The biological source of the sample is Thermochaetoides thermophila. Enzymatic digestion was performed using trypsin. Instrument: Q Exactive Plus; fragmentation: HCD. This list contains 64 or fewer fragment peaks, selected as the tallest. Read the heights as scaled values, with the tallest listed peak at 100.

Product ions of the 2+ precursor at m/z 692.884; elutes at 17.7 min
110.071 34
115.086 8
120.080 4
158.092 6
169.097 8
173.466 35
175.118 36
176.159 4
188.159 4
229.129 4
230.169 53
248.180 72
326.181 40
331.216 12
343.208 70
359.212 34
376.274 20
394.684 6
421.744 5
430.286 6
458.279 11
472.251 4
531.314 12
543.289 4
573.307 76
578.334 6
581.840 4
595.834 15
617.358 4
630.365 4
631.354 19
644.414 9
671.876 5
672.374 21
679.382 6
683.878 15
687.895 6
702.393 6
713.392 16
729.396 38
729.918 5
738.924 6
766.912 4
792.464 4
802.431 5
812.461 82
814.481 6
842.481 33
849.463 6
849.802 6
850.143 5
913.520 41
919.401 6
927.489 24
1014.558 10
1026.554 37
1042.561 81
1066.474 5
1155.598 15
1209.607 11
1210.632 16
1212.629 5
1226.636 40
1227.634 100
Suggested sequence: (+229.16)-EVDVGLAEPAR [99%]
Chemical formula: C57[13C]4H102N15[15N]O20
Backbone bonds with an ion: 9 of 10
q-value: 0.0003
Source protein: Uncharacterized protein (CTHT_0025280, G0S5X6)
Location: 140-150
Taxon: Chaetomium thermophilum
Residues whose order the peaks leave open: P9-A10
What each peak is:
158.092	y1-NH3
169.097	int PA
175.118	y1
229.129	y2-NH3
230.169	whole tag
326.181	y3-NH3
331.216	a1
343.208	y3
359.212	b1
430.286	a2
458.279	b2
472.251	y4
543.289	y5
573.307	b3
672.374	b4
683.878	p-H2O++
713.392	y7
729.396	b5
812.461	y8
814.481	a6
842.481	b6
913.520	b7
927.489	y9
1014.558	a8
1026.554	y10
1042.561	b8